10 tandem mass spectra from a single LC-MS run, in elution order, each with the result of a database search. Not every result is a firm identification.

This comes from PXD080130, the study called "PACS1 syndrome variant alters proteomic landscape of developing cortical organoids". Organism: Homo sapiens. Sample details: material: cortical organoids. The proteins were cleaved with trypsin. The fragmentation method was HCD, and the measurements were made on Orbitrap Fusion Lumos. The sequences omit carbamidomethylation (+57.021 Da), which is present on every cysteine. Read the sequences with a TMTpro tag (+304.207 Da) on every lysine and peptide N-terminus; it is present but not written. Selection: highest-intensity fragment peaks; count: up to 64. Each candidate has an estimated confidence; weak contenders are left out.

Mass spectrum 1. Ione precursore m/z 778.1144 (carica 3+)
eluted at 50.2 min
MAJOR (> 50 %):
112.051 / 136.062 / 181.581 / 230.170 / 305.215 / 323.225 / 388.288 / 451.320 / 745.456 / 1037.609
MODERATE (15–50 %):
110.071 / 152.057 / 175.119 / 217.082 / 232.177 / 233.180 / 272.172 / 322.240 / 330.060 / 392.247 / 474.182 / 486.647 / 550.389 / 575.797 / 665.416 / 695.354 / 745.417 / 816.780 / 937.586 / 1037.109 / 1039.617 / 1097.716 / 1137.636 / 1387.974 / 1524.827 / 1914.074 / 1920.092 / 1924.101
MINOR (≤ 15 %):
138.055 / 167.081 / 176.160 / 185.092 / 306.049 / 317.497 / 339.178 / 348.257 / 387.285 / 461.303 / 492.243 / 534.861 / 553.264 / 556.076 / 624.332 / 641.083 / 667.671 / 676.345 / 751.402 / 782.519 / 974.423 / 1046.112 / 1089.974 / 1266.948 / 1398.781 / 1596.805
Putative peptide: KS[Phospho]ESDKDVK (possible, 60%); or KSES[Phospho]DKDVK (unlikely, 30%)
Positional isomers that this scan does not fully resolve.
Protein match: Serine/arginine-rich splicing factor 11 (SRSF11, Q05519)
Peak annotations for the first candidate: 305.215: intact tag, 451.320: y1, 550.389: y2, 665.416: y3, 745.456: precursor-98^3, 1097.716: y4, 1137.636: b5-98

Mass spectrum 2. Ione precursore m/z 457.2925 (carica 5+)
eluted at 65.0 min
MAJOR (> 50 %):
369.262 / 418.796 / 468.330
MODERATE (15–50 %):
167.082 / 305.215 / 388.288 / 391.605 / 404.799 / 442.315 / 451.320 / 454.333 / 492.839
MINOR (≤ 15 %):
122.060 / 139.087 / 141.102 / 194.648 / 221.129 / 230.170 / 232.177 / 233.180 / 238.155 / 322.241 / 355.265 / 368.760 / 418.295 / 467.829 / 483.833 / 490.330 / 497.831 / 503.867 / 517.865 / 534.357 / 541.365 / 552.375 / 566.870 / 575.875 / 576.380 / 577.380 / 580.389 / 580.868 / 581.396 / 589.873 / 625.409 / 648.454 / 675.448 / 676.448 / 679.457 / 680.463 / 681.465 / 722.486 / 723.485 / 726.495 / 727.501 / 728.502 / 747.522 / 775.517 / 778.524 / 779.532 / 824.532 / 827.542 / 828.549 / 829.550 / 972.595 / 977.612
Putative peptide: KVVVS[Phospho]PTKK (confident, 99%)
Modified residues: phosphorylation on S5 | Calculated monoisotopic mass: 2281.4281 Da | Precursor mass error: -0.9 ppm | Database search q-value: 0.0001 | Protein match: Nucleolin (NCL, P19338)
Peak annotations: 305.215: intact tag, 369.262: b1^2, 418.796: b2^2, 442.315: y2^2, 451.320: y1, 468.330: b3^2, 483.833: y3-18^2, 492.839: y3^2, 517.865: b4^2, 534.357: internal-TK, 541.365: y4^2, 552.375: b5-98^2, 575.875: y5-98^2, 576.380: y5-98^2+i, 625.409: y6-98^2

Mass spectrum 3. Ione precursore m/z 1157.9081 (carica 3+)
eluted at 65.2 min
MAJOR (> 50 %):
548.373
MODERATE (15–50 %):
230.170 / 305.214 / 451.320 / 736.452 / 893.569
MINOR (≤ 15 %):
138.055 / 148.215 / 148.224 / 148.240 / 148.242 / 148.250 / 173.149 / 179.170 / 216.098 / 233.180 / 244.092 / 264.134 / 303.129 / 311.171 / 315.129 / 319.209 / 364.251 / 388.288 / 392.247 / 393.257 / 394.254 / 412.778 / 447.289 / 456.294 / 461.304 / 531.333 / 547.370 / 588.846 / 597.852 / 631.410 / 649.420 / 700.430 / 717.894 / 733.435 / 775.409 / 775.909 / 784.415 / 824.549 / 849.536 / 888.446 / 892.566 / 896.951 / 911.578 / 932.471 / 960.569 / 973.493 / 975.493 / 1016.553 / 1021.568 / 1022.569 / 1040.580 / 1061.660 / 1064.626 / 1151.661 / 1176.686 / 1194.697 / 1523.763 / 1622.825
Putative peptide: SKS[Phospho]PADSGNDQDANGTSSSQLSTPK (likely, 80%); or SKSPADS[Phospho]GNDQDANGTSSSQLSTPK (unlikely, 15%)
Positional isomers that this scan does not fully resolve.
Protein match: Neuronal migration protein doublecortin (DCX, O43602)
Peak annotations for the first candidate: 216.098: internal-SQ, 244.092: internal-DQ, 303.129: internal-SSQ, 305.214: intact tag, 315.129: internal-QDA, 364.251: a1, 392.247: b1, 412.778: b2^2, 447.289: b3-98^2, 451.320: y1, 531.333: b5-98^2, 548.373: y2, 588.846: b6-98^2, 631.410: y3-18, 649.420: y3, 717.894: b9-98^2, 736.452: y4, 775.409: b10-98^2, 775.909: b10-98^2+i, 824.549: b2, 849.536: y5, 893.569: b3-98, 896.951: b12-98^2, 932.471: b13-98^2, 960.569: y6-17, 1061.660: b5-98, 1064.626: y7, 1151.661: y8, 1176.686: b6-98

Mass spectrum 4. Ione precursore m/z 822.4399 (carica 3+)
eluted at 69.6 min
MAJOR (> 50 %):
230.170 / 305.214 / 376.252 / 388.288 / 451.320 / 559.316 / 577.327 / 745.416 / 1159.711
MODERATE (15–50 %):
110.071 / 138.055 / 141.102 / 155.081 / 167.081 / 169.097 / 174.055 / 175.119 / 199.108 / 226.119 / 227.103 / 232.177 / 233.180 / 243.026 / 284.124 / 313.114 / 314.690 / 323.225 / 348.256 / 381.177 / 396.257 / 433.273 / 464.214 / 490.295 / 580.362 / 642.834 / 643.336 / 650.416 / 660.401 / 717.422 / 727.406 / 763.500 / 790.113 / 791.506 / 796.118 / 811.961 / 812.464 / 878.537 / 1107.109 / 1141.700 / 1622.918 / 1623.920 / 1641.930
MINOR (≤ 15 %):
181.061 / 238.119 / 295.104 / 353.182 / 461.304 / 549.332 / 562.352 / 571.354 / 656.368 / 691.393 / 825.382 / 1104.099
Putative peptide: AGGSPAPGPET[Phospho]PAISPSKR (probable, 95%)
Modified residues: phosphorylation on T11 | Calculated monoisotopic mass: 2464.2972 Da | Precursor mass error: +0.3 ppm | Protein match: Deoxyuridine 5'-triphosphate nucleotidohydrolase, mitochondrial (DUT, P33316)
Peak annotations: 175.119: y1, 226.119: internal-APG, 284.124: internal-GPE, 305.214: intact tag, 348.256: a1, 353.182: internal-SPAP, 376.252: b1, 381.177: internal-PGPE, 396.257: y4^2, 433.273: b2, 490.295: b3, 549.332: a4, 559.316: b4-18, 571.354: y8-18^2, 577.327: b4, 580.362: y8^2, 656.368: b5-18, 717.422: a6, 727.406: b6-18, 745.416: b6, 791.506: y4, 811.961: y13-98^2, 878.537: y5, 1141.700: y8-18, 1159.711: y8, 1622.918: y13-98, 1623.920: y13-98+i

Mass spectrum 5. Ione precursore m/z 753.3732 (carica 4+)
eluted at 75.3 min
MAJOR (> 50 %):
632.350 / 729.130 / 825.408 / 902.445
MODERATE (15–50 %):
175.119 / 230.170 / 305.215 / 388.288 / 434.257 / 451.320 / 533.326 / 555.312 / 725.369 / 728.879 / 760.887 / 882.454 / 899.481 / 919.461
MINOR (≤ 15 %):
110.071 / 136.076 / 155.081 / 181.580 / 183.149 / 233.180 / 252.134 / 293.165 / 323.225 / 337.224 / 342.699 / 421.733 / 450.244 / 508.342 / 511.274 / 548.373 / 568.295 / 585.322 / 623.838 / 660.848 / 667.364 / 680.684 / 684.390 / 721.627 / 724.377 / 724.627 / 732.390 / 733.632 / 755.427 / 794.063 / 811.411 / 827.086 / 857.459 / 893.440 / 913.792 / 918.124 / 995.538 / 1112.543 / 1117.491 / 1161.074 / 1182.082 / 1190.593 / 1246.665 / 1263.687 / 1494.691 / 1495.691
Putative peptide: EVPGADRYQEAEPGPLGSAVGS[Phospho]QRR (confident, 99%)
Modified residues: phosphorylation on S22 | Calculated monoisotopic mass: 3009.4630 Da | Precursor mass error: +0.2 ppm | Protein match: Splicing regulator ARVCF (ARVCF, O00192)
Peak annotations: 136.076: Imm-Y, 155.081: internal-PG, 175.119: y1, 252.134: internal-PGP, 293.165: y5-98^2, 305.215: intact tag, 342.699: y6-98^2, 421.733: y8-98^2, 434.257: b1, 450.244: y9-98^2, 533.326: b2, 555.312: y11-98^2, 585.322: y5-98, 632.350: y13-98^2, 660.848: b9^2, 684.390: y6-98, 725.369: b10^2, 728.879: precursor-98^4, 729.130: precursor-98^4+i, 732.390: y15-98^2, 755.427: y7-98, 760.887: b11^2, 825.408: b12^2, 893.440: b14-18^2, 899.481: y9-98, 902.445: b14^2, 1190.593: y23-98^2, 1263.687: y13-98

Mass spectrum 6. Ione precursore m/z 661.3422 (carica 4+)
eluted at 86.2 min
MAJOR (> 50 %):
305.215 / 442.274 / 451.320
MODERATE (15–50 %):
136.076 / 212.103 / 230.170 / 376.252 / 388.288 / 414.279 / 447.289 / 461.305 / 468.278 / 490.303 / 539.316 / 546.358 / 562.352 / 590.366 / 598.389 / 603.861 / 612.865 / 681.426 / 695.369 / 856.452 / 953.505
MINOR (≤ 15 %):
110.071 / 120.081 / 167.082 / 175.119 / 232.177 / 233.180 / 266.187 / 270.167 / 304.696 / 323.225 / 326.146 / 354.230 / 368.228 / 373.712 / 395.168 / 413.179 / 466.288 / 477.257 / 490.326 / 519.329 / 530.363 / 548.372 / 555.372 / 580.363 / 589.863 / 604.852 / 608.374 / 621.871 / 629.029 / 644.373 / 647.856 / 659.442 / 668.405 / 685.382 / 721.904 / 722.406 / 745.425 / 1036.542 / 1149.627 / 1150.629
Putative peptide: YASS[Phospho]PKPNNSYM[Oxidation]FK (likely, 65%); or YAS[Phospho]SPKPNNSYM[Oxidation]FK (unlikely, 15%); or YASSPKPNNS[Phospho]YM[Oxidation]FK (unlikely, 10%)
Positional isomers that this scan does not fully resolve.
Protein match: Glucocorticoid-induced transcript 1 protein (GLCCI1, Q86VQ1)
Peak annotations for the first candidate: 120.081: Imm-F, 136.076: Imm-Y, 305.215: intact tag, 326.146: internal-PNN, 413.179: internal-PNNS, 451.320: y1, 468.278: b1, 539.316: b2, 598.389: y2, 612.865: b6-98^2, 681.426: y3-64, 695.369: b4-98, 745.425: y3

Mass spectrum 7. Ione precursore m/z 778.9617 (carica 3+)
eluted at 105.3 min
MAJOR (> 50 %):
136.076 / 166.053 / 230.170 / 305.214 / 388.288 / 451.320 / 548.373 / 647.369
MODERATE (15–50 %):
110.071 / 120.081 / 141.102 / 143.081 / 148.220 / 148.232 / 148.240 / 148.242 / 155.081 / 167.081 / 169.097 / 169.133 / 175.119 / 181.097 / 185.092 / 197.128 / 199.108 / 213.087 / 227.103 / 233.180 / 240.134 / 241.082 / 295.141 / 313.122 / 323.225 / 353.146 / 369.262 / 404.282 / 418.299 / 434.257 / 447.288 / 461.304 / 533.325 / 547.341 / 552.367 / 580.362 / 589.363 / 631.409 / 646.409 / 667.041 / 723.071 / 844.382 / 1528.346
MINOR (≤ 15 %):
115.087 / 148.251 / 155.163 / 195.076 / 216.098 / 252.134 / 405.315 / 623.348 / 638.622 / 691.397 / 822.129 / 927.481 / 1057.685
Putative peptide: VENM[Oxidation]S[Phospho]SNQDGNDSDEFM[Oxidation] (possible, 40%); or VENM[Oxidation]SS[Phospho]NQDGNDSDEFM[Oxidation] (unlikely, 25%); or VENM[Oxidation]SSNQDGNDS[Phospho]DEFM[Oxidation] (unlikely, 20%)
Positional isomers that this scan does not fully resolve.
Protein match: Coiled-coil domain-containing protein 25 (CCDC25, Q86WR0)
Peak annotations for the first candidate: 120.081: Imm-F, 166.053: y1, 305.214: intact tag, 313.122: y2, 404.282: b1, 533.325: b2, 647.369: b3

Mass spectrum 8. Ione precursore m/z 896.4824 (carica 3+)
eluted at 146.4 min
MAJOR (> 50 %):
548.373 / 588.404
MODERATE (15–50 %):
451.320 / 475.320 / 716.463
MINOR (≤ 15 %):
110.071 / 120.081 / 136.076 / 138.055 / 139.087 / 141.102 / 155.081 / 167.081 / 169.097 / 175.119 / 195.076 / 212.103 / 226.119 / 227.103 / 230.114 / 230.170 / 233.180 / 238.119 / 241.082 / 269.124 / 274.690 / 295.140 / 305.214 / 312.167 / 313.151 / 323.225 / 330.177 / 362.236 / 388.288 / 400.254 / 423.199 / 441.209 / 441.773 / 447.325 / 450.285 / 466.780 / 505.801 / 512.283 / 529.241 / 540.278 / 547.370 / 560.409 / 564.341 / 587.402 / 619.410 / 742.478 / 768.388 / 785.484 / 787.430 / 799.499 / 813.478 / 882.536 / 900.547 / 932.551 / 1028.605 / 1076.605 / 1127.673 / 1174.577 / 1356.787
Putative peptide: GLLPGGTQVLDGTSGFS[Phospho]PAPK (confident, 99%)
Modified residues: phosphorylation on S17 | Calculated monoisotopic mass: 2686.4228 Da | Precursor mass error: +0.9 ppm | Protein match: Cyclin-L2 (CCNL2, Q96S94)
Peak annotations: 120.081: Imm-F, 141.102: internal-PA-28, 155.081: internal-PG, 169.097: internal-PA, 212.103: internal-PGG, 230.114: internal-TQ, 274.690: y2^2, 305.214: intact tag, 313.151: internal-PGGT, 362.236: b1, 441.209: internal-PGGTQ, 447.325: a2, 451.320: y1, 466.780: y6-98^2, 475.320: b2, 540.278: internal-PGGTQV, 548.373: y2, 560.409: a3, 588.404: b3, 619.410: y3, 716.463: y4, 742.478: b5, 785.484: y5-98, 799.499: b6, 882.536: b7-18, 900.547: b7, 932.551: y6-98, 1028.605: b8, 1076.605: y8-98, 1127.673: b9, 1174.577: y8

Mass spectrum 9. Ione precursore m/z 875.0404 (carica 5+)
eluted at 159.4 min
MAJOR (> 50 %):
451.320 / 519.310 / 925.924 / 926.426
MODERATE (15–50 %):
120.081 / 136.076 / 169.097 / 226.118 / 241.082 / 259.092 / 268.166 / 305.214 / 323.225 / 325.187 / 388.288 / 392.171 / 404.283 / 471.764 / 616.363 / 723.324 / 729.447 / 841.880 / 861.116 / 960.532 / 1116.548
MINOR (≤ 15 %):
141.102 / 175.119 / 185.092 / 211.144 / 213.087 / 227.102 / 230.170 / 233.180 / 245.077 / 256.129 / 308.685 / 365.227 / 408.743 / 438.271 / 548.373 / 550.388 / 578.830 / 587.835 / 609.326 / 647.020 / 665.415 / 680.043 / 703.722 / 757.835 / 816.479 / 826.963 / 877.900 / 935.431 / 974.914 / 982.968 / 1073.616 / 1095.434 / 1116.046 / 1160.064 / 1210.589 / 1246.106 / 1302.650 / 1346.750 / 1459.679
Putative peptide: VDPISSGLTATPQVLATSPAVLPAPAS[Phospho]PPRPFSCPDCGR (probable, 90%)
Modified residues: phosphorylation on S27 | Calculated monoisotopic mass: 4370.1765 Da | Precursor mass error: -2.5 ppm | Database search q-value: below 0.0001 | Protein match: Zinc finger protein 358 (ZNF358, Q9NW07)
Peak annotations: 120.081: Imm-F, 175.119: y1, 256.129: internal-SPA, 268.166: internal-PAV, 305.214: intact tag, 325.187: internal-PQV, 392.171: y3, 404.283: b1, 438.271: internal-PQVL, 519.310: b2, 616.363: b3, 723.324: y12^2, 729.447: b4, 757.835: y13-98^2, 816.479: b5, 841.880: y15-98^2, 925.924: y17-98^2, 926.426: y17-98^2+i, 960.532: b7, 974.914: y17^2, 1073.616: b8, 1095.434: y9, 1116.046: y21-98^2, 1116.548: y21-98^2+i, 1346.750: b11

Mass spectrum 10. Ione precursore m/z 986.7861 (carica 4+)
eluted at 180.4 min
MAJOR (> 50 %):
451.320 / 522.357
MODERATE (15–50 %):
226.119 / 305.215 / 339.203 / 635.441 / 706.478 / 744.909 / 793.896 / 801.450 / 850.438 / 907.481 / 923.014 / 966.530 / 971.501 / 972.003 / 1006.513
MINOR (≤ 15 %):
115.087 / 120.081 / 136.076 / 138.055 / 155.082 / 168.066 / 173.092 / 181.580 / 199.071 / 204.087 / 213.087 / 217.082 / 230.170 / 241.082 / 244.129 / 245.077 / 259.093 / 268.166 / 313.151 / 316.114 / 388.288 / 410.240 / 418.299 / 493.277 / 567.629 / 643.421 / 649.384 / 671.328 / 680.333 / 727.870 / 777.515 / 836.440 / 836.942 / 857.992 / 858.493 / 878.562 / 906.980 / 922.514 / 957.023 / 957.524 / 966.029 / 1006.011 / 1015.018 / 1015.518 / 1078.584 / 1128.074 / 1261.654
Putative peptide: RLSNVSSSGS[Phospho]INLLESPQLATLAEDVTAALAK (unlikely, 25%); or RLSNVSSS[Phospho]GSINLLESPQLATLAEDVTAALAK (unlikely, 20%); or RLSNVSS[Phospho]SGSINLLESPQLATLAEDVTAALAK (unlikely, 20%); or RLSNVS[Phospho]SSGSINLLESPQLATLAEDVTAALAK (unlikely, 15%)
Positional isomers that this scan does not fully resolve.
Protein match: Microtubule-associated protein 2 (MAP2, P11137)
Peak annotations for the first candidate: 155.082: internal-AT-18, 173.092: internal-AT, 199.071: internal-ES-18, 217.082: internal-ES, 226.119: internal-PQ, 244.129: internal-TAA, 245.077: internal-ED, 305.215: intact tag, 313.151: internal-SPQ, 316.114: internal-AED, 339.203: internal-PQL, 410.240: internal-PQLA, 451.320: y1, 522.357: y2, 635.441: y3, 643.421: b3-18, 671.328: b10-18^2, 680.333: b10^2, 706.478: y4, 727.870: b11-18^2, 744.909: b12-98^2, 777.515: y5, 793.896: b12^2, 801.450: b13-98^2, 850.438: b13^2, 857.992: b14-98^2, 858.493: b14-98^2+i, 878.562: y6, 906.980: b14^2, 907.481: b14^2+i, 922.514: b15-98^2, 923.014: b15-98^2+i, 966.029: b16-98^2, 966.530: b16-98^2+i, 971.501: b15^2, 972.003: b15^2+i, 1006.011: b16-18^2, 1006.513: b16-17^2, 1015.018: b16^2, 1015.518: b16^2+i, 1078.584: b18-98^2, 1261.654: b21-17^2